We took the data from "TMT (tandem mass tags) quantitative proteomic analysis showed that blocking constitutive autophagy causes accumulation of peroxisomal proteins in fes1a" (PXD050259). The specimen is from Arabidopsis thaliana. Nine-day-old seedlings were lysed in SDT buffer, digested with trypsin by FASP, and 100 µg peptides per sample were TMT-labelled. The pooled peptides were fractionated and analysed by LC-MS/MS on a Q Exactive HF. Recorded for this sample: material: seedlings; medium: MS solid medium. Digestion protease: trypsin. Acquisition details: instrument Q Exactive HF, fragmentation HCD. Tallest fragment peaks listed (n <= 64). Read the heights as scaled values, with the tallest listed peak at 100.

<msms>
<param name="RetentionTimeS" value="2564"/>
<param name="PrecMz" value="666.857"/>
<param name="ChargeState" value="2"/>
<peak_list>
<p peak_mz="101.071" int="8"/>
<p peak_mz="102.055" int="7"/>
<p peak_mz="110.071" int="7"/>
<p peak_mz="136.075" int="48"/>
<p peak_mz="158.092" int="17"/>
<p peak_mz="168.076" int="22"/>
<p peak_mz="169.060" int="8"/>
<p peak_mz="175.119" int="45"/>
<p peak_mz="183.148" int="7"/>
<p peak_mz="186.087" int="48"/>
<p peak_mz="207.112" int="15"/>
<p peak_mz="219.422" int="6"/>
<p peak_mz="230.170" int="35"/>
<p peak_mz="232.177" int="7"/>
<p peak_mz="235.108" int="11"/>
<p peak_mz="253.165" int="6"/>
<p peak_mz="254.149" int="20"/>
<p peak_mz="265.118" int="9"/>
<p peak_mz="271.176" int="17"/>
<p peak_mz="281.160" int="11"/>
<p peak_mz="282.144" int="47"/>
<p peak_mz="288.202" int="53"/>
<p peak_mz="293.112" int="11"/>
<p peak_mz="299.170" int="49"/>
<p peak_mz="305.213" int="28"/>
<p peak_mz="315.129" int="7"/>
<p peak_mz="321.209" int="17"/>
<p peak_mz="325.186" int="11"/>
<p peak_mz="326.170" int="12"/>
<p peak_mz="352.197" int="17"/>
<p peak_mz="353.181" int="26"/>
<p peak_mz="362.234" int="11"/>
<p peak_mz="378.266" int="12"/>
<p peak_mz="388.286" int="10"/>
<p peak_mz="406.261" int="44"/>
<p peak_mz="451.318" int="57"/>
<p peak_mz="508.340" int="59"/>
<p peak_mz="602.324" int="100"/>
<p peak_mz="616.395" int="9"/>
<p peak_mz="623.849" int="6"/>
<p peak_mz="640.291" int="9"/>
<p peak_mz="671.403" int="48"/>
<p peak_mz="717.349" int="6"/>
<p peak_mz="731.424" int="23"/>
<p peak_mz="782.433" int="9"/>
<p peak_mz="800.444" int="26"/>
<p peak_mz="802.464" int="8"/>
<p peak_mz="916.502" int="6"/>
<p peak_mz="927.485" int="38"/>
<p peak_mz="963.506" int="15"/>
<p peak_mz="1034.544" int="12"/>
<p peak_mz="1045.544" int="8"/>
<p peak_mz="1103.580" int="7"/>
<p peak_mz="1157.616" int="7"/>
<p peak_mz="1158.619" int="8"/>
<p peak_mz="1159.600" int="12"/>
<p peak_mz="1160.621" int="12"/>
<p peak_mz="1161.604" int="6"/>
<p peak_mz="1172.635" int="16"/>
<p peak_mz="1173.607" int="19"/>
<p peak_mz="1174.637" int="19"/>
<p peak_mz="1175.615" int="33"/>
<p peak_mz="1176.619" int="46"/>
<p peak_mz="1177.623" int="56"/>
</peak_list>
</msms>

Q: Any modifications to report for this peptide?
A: Yes, namely a TMTpro tag on K9.

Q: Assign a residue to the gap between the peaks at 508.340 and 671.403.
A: The residue matching the gap of 163.063 is tyrosine (Y), residue mass 163.063.

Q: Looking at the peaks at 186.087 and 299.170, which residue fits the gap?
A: The gap is 113.083, which matches leucine or isoleucine (L/I), residue mass 113.084.

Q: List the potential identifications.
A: QGIAYEYGK[TMTpro]
Match confidence: 0.99

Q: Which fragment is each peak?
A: [(101.071, "a1"), (102.055, "imm(E)"), (136.075, "imm(Y)"), (158.092, "a2"), (168.076, "b2-18"), (169.060, "b2-17"), (186.087, "b2"), (271.176, "a3"), (281.160, "b3-18"), (282.144, "b3-17"), (299.170, "b3"), (305.213, "intact tag"), (352.197, "b4-18"), (353.181, "b4-17"), (451.318, "y1"), (508.340, "y2"), (671.403, "y3"), (782.433, "y4-18"), (800.444, "y4"), (963.506, "y5"), (1034.544, "y6")]

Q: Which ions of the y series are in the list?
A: y1, y2, y3, y4, y5 and y6.

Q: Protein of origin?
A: Trifunctional UDP-glucose 4,6-dehydratase/UDP-4-keto-6-deoxy-D-glucose 3,5-epimerase/UDP-4-keto-L-rhamnose-reductase RHM1 (RHM1, Q9SYM5), residues 407 to 415.